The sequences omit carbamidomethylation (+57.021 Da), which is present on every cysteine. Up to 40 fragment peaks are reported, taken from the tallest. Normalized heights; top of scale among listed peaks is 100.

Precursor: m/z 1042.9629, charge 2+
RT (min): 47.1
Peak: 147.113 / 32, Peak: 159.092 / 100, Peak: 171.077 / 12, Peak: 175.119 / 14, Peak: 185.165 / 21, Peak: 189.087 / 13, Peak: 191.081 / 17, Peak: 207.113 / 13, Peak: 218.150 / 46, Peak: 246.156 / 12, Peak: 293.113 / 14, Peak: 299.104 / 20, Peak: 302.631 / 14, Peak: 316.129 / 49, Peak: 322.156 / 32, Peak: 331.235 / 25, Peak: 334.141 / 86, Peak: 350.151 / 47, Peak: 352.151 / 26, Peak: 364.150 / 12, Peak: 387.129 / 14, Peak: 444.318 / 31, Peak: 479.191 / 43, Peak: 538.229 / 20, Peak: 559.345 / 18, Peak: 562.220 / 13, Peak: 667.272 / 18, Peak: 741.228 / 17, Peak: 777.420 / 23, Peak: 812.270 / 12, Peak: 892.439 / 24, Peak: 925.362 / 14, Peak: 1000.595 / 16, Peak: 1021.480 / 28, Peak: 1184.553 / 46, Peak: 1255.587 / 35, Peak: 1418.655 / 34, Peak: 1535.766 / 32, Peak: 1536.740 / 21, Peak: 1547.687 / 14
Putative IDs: {"STYWEYAYEDSMDLIAK": "secure, 99%"}
PTMs: none
Monoisotopic mass: 2083.9085 Da
Explained intensity: 77%
Backbone bonds with an ion: 14 of 16
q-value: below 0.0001
Organism: Echinococcus multilocularis
Annotation:
147.113 → y1
218.150 → y2
331.235 → y3
444.318 → y4
559.345 → y5
777.420 → y7
892.439 → y8
1021.480 → y9
1184.553 → y10
1255.587 → y11
1418.655 → y12
1547.687 → y13
189.087 → b2
352.151 → b3
538.229 → b4
667.272 → b5
171.077 → b2-18
334.141 → b3-18
293.113 → int(EY)
316.129 → int(WE)
322.156 → int(YW-28)
350.151 → int(YW)
364.150 → int(EYA)
479.191 → int(YWE)
159.092 → imm. W

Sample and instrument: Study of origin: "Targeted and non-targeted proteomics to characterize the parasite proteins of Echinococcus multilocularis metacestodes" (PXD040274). Sample organism: Echinococcus multilocularis. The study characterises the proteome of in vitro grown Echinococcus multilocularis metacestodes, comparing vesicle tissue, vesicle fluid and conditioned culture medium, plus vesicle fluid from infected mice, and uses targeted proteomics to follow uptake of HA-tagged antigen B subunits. Sample conditions: material: metacestode vesicle tissue; method: nanoLC C18, Q Exactive, data-dependent label-free. Proteins were digested with trypsin. Acquired with HCD fragmentation.